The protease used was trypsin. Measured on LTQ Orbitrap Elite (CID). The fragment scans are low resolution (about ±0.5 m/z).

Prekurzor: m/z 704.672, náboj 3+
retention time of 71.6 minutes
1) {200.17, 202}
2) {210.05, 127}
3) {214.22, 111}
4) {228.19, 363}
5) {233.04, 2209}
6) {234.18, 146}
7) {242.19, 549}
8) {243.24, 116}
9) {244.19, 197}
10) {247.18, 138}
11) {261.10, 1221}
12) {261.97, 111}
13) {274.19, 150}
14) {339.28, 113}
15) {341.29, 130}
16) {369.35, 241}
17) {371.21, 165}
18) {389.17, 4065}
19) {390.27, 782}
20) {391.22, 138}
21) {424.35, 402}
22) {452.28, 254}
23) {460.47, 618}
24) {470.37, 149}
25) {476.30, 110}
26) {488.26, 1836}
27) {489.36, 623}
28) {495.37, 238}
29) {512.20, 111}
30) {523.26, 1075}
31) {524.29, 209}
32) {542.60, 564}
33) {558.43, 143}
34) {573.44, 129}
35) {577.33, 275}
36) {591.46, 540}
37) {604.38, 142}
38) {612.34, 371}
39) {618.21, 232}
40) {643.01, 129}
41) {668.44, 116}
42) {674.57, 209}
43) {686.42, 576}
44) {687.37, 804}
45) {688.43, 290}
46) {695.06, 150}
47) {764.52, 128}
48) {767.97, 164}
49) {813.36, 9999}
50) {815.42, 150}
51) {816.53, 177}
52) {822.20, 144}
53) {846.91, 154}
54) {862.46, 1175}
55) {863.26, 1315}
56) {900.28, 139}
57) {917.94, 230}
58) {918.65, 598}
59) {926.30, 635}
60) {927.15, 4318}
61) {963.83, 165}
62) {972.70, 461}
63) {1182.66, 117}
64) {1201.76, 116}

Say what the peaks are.
233.04: a2, 261.10: b2, 389.17: b3, 390.27: b3 isotope, 488.26: b4, 489.36: b4 isotope, 577.33: y9(2+), 618.21: y15(3+), 686.42: a6, 813.36: y13(2+), 862.46: y14(2+), 926.30: y15(2+)

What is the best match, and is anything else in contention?
FIQVPENMSIEEGRFC(cam)R (secure)